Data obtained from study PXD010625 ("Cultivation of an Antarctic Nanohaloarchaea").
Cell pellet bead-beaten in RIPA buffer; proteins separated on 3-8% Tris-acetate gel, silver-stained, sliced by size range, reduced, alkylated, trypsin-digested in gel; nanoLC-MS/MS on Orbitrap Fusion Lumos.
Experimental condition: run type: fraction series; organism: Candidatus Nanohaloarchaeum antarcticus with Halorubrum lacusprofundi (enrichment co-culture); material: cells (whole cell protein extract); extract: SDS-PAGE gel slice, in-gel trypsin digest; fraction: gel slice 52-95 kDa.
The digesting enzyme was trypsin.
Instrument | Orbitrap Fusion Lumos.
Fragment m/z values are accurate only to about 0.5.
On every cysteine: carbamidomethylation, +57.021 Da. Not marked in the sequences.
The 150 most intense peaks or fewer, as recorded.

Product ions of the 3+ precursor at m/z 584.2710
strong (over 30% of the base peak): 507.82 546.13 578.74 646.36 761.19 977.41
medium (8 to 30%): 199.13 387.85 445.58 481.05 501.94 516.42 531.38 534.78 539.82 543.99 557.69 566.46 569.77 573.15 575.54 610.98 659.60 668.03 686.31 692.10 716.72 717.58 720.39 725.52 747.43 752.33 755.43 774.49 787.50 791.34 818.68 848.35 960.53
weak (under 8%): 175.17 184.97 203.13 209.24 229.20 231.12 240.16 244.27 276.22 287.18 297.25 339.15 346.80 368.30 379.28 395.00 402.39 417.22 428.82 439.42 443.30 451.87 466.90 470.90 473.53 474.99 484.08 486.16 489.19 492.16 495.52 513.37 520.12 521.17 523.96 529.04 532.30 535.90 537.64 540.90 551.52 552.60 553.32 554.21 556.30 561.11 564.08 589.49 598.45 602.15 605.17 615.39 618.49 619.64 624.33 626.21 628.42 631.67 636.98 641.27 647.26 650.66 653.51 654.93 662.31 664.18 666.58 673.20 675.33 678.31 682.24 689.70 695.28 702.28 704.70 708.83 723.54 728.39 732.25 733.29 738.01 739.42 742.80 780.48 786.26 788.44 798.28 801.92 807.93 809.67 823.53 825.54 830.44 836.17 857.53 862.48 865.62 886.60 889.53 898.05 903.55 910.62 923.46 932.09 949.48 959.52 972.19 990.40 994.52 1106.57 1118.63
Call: DDADRFAGEKDENLR
Confidence: 99%
Mods: none | Theoretical neutral mass: 1749.7918 Da | Error: -0.4 ppm | Neutral mass: 1749.791 Da | Order not fixed by the main ion series: E12-L14
Fragment assignments: 175.17 = y1+, 531.38 = y4+, 646.36 = y5+, 774.49 = y6+, 903.55 = y7+, 960.53 = y8+, 481.05 = y8++, 516.42 = y9++, 668.03 = y11++, 725.52 = y12++, 761.19 = y13++, 818.68 = y14++, 546.13 = y14+++, 231.12 = b2+, 417.22 = b4+, 573.15 = b5+, 720.39 = b6+, 791.34 = b7+, 848.35 = b8+, 977.41 = b9+, 610.98 = b11++, 203.13 = a2+, 532.30 = y4+ isotope, 647.26 = y5+ isotope